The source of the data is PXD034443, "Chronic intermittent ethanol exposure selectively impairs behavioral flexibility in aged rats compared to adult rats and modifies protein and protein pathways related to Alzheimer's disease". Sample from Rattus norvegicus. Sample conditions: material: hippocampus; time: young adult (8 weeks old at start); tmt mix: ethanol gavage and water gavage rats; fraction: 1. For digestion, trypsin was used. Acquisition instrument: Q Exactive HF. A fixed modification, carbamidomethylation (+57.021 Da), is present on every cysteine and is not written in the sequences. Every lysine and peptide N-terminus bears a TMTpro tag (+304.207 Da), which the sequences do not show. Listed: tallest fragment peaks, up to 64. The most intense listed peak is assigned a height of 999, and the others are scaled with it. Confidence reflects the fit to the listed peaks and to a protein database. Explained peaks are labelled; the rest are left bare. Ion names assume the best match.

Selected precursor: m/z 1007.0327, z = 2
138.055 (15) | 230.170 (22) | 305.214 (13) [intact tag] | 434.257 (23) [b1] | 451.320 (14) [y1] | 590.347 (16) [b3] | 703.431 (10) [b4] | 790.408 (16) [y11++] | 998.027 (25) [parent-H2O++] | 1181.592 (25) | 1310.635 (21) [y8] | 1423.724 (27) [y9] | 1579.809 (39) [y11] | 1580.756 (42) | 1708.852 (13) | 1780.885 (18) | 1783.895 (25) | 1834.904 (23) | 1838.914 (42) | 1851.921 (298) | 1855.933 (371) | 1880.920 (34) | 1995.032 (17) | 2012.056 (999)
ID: EGVIECSFVQSK with a sodium ion in place of a proton (+21.982 Da); the site is not settled
Probability: 0.40
Also possible: another sequence or form (0.60)
Measured neutral mass: 2012.051 Da